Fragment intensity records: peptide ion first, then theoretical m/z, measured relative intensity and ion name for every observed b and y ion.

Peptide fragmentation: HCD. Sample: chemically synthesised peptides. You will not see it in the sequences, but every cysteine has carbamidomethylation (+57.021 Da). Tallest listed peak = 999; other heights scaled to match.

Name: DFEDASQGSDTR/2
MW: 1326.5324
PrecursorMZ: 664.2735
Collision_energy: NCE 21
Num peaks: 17
175.119 74 y(1)
263.103 563 b(2)
276.167 244 y(2)
391.194 294 y(3)
392.145 396 b(3)
478.226 167 y(4)
507.172 250 b(4)
533.226 383 y(10)(2+)
535.247 773 y(5)
578.209 408 b(5)
663.306 546 y(6)
665.241 192 b(6)
750.338 999 y(7)
793.300 161 b(7)
821.375 360 y(8)
936.402 620 y(9)
1065.444 401 y(10)

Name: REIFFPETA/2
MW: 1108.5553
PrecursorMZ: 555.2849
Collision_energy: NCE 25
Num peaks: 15
191.103 322 y(2)
286.151 4 b(2)
320.145 6 y(3)
347.190 21 b(5)(2+)
395.716 72 b(6)(2+)
399.235 19 b(3)
417.198 271 y(4)
460.237 56 b(7)(2+)
510.761 82 b(8)(2+)
564.266 42 y(5)
693.372 999 b(5)
711.335 2 y(6)
790.425 5 b(6)
919.467 623 b(7)
1020.515 19 b(8)

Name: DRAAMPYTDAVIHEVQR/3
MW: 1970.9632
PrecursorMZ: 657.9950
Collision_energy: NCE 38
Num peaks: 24
175.119 447 y(1)
303.178 111 y(2)
321.655 106 b(6)(2+)
334.677 361 y(5)(2+)
402.246 206 y(3)
403.187 33 b(7)(2+)
414.210 129 b(4)
453.711 50 b(8)(2+)
531.289 414 y(4)
545.250 999 b(5)
546.743 32 b(10)(2+)
584.309 28 y(10)(2+)
642.303 37 b(6)
668.347 715 y(5)
781.432 496 y(6)
805.366 173 b(7)
880.500 106 y(7)
906.414 43 b(8)
951.537 122 y(8)
1021.441 469 b(9)
1066.564 149 y(9)
1092.478 185 b(10)
1167.612 47 y(10)
1191.546 133 b(11)

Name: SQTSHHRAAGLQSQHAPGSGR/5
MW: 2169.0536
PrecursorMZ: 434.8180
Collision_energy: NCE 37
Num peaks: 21
175.119 75 y(1)
216.098 112 b(2)
232.140 32 y(2)
237.127 127 y(5)(2+)
317.146 20 b(3)
319.172 56 y(3)
341.175 57 y(7)(2+)
376.194 196 y(4)
417.702 31 b(7)(2+)
448.720 26 y(9)(2+)
453.220 13 b(8)(2+)
473.247 999 y(5)
488.739 34 b(9)(2+)
517.250 172 b(10)(2+)
544.284 237 y(6)
573.792 73 b(11)(2+)
637.821 60 b(12)(2+)
678.295 15 b(6)
681.337 104 b(13)(2+)
681.343 104 y(7)
745.366 14 b(14)(2+)

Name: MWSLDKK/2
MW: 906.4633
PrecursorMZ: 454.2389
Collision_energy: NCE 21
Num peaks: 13
147.113 65 y(1)
275.208 385 y(2)
295.679 6 y(5)(2+)
318.127 465 b(2)
388.719 113 y(6)(2+)
390.235 31 y(3)
405.159 50 b(3)
503.319 66 y(4)
518.243 10 b(4)
590.351 999 y(5)
633.270 232 b(5)
761.365 21 b(6)
776.430 389 y(6)

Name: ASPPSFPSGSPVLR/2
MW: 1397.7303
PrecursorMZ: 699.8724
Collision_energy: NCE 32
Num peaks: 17
159.076 3 b(2)
175.119 26 y(1)
256.129 4 b(3)
288.203 4 y(2)
406.735 38 y(8)(2+)
480.269 25 y(9)(2+)
484.324 12 y(4)
572.311 90 y(11)(2+)
587.282 32 b(6)
620.838 999 y(12)(2+)
628.378 11 y(6)
715.410 25 y(7)
812.462 322 y(8)
959.531 54 y(9)
1046.563 65 y(10)
1143.616 141 y(11)
1240.668 5 y(12)

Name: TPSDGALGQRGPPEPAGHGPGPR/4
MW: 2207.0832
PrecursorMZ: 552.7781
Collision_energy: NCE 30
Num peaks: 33
199.108 355 b(2)
272.172 96 y(2)
286.140 29 b(3)
310.667 182 y(6)(2+)
339.178 113 y(7)(2+)
401.167 96 b(4)
423.222 856 y(9)(2+)
426.246 197 y(4)
483.267 379 y(5)
492.249 31 b(10)(2+)
520.760 119 b(11)(2+)
522.934 164 y(16)(3+)
536.270 44 y(11)(2+)
560.629 230 y(17)(3+)
569.286 39 b(12)(2+)
575.948 71 b(18)(3+)
584.308 127 y(18)(3+)
584.797 69 y(12)(2+)
594.955 60 b(19)(3+)
603.315 411 y(19)(3+)
613.307 50 y(13)(2+)
620.326 95 y(6)
641.658 317 y(20)(3+)
670.668 999 y(21)(3+)
677.348 154 y(7)
682.334 340 b(14)(2+)
703.019 200 y(22)(3+)
755.387 82 y(15)(2+)
783.898 263 y(16)(2+)
794.889 56 b(17)(2+)
840.440 138 y(17)(2+)
845.438 221 y(9)
1071.533 47 y(11)

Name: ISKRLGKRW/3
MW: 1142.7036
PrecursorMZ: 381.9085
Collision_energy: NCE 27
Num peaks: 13
201.123 10 b(2)
205.097 1 y(1)
243.163 2 b(4)(2+)
299.705 1 b(5)(2+)
361.198 2 y(2)
408.254 11 y(6)(2+)
470.314 2 b(8)(2+)
472.301 130 y(7)(2+)
485.319 1 b(4)
489.293 1 y(3)
515.817 999 y(8)(2+)
546.315 4 y(4)
659.399 6 y(5)

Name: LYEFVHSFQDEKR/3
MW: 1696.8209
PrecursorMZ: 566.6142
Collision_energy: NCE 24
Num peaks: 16
175.119 30 y(1)
277.155 180 b(2)
303.214 34 y(2)
406.197 40 b(3)
432.257 18 y(3)
455.225 14 y(7)(2+)
523.754 109 y(8)(2+)
547.283 14 y(4)
573.289 79 y(9)(2+)
646.823 178 y(10)(2+)
675.342 17 y(5)
711.344 999 y(11)(2+)
792.876 443 y(12)(2+)
822.410 15 y(6)
909.442 41 y(7)
1046.501 19 y(8)

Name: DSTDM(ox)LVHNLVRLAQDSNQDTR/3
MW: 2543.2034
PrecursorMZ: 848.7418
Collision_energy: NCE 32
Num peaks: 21
175.119 131 y(1)
203.066 61 b(2)
276.167 851 y(2)
419.141 94 b(4)
566.176 85 b(5)
652.321 88 y(11)(2+)
699.346 54 b(12)(2+)
701.855 71 y(12)(2+)
720.327 197 y(6)
755.888 47 b(13)(2+)
758.397 93 y(13)(2+)
778.329 49 b(7)
791.406 67 b(14)(2+)
815.419 371 y(14)(2+)
835.354 52 y(7)
883.948 999 y(15)(2+)
912.949 63 b(16)(2+)
933.482 540 y(16)(2+)
990.024 246 y(17)(2+)
1135.029 114 b(20)(2+)
1171.579 64 y(20)(2+)